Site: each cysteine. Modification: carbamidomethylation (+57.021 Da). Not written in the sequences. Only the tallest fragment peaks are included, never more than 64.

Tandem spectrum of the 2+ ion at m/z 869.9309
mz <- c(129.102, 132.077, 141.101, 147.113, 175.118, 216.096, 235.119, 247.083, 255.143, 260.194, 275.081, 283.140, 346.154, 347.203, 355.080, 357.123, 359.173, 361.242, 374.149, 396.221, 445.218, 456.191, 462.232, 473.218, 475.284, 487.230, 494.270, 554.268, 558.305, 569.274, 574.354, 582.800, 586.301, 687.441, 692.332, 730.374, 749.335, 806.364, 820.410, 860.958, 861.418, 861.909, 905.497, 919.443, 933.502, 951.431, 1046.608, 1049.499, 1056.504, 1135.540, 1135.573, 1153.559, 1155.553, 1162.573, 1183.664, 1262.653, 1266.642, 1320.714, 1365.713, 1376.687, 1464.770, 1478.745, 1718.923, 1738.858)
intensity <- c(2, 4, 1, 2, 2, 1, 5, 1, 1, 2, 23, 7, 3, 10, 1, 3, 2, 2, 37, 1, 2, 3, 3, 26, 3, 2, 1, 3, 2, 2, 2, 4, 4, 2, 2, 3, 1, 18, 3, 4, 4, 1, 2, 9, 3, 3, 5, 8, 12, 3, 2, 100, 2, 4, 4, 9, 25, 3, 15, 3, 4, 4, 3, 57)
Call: NCVVLPHIGSAEDATR
How sure: 0.99
Mods: only the fixed ones; Elemental formula: C72H119N23O25S; Error: +0.2 ppm; Cleavages seen: 11 of 15; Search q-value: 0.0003; Protein: Glyoxylate reductase/hydroxypyruvate reductase (NEMVEDRAFT_v1g185114, A7S382); Taxon: Nematostella vectensis; Precursor neutral mass: 1737.847 Da
Ions assigned: 175.118 = y1; 216.096 = internal GSA; 235.119 = internal PH; 247.083 = a2; 275.081 = b2; 346.154 = a3; 347.203 = y3; 357.123 = b3-NH3; 359.173 = internal CVV; 374.149 = b3; 456.191 = b4-NH3; 462.232 = y4; 473.218 = b4; 558.305 = a5; 569.274 = b5-NH3; 586.301 = b5; 749.335 = y7; 806.364 = y8; 820.410 = b7; 861.418 = parent-NH3 2+; 905.497 = a8; 919.443 = y9; 933.502 = b8; 1056.504 = y10; 1135.540 = y11-H2O; 1153.559 = y11; 1266.642 = y12; 1365.713 = y13; 1464.770 = y14; 1738.858 = parent

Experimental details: Material from Nematostella vectensis was analysed. The protease here was trypsin. Acquired on Q Exactive. Fragment peaks have been charge-reduced to 1+ wherever their charge could be determined.